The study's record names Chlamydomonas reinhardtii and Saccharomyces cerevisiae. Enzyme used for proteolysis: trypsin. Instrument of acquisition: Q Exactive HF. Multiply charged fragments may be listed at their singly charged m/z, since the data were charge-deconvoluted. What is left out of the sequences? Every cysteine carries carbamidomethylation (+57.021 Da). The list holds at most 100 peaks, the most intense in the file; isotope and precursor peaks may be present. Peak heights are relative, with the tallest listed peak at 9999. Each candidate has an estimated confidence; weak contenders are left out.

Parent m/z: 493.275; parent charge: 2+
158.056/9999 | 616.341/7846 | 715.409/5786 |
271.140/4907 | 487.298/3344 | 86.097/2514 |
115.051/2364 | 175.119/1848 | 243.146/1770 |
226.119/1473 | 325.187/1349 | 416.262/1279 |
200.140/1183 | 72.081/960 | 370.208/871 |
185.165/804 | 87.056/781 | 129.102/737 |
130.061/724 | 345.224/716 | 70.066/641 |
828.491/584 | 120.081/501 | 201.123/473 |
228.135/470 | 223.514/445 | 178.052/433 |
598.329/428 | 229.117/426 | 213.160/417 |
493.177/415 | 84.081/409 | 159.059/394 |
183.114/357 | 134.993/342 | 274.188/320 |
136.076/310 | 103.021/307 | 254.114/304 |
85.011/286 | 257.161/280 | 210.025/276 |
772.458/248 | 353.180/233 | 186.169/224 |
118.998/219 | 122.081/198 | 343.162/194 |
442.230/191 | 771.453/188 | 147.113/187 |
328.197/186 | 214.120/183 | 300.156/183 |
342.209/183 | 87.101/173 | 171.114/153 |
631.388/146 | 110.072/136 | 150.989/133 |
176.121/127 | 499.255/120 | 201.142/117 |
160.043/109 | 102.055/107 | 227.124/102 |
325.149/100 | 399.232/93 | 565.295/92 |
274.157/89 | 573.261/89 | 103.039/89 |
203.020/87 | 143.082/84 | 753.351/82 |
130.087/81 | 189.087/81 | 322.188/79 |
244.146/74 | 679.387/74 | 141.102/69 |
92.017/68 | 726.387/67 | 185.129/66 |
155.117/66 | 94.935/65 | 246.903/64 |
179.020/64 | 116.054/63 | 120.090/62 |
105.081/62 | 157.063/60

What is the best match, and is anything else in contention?
NLAAEAIQR (90%)

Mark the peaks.
175.119	y1
416.262	y3
487.298	y4
616.341	y5
228.135	b2
370.208	b4
499.255	b5
399.232	y3-NH3
598.329	y5-H2O
353.180	b4-NH3
87.056	a1
200.140	a2
343.162	int AAEA
442.230	int EAIQ
86.097	Imm-L/I
102.055	Imm-E
87.101	Imm-L/I+i
176.121	y1+i
201.142	a2+i

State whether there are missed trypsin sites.
No.